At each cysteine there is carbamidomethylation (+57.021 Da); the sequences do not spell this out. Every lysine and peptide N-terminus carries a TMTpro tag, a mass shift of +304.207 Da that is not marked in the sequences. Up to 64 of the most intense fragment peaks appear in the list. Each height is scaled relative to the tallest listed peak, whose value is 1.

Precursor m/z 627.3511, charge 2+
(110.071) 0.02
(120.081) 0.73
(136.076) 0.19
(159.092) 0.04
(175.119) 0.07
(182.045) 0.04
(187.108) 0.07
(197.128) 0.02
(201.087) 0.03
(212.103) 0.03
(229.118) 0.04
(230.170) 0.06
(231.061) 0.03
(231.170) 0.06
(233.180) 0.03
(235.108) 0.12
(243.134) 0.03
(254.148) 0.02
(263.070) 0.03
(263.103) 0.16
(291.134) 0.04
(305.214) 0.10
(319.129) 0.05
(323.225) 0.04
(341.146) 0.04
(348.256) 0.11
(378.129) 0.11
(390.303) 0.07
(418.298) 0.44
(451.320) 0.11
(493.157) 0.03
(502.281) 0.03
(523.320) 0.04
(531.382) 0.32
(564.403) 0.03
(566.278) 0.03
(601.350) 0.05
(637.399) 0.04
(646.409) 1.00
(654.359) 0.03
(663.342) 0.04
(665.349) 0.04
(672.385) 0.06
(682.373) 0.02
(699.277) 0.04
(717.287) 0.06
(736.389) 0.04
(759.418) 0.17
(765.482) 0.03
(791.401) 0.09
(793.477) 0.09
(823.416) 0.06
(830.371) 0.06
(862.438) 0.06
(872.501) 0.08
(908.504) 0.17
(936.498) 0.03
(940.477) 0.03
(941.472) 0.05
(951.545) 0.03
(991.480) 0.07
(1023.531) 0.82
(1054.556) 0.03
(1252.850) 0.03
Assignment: LLDFDDVL
Reliability: very high
Competing matches: none close
Monoisotopic mass: 1252.6876 Da
Mass error: +0.1 ppm
Explained intensity: 64%
Cleavages seen: 6 of 7
What each peak is: 231.17 (y2), 418.30 (b1), 531.38 (b2), 646.41 (b3), 793.48 (b4), 908.50 (b5), 1023.53 (b6), 390.30 (a1), 765.48 (a4), 229.12 (internal LD), 231.06 (internal DD), 235.11 (internal DF-CO), 263.10 (internal DF), 378.13 (internal DFD), 493.16 (internal DFDD), 120.08 (immonium F), 305.21 (whole tag)

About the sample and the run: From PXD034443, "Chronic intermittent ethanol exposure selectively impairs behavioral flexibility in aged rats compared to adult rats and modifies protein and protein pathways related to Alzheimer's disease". Derived from Rattus norvegicus. Experimental condition: material: hippocampus; time: young adult (8 weeks old at start); tmt mix: ethanol gavage and water gavage rats; fraction: 23. Proteins were subjected to digestion with trypsin. The data come from Q Exactive HF.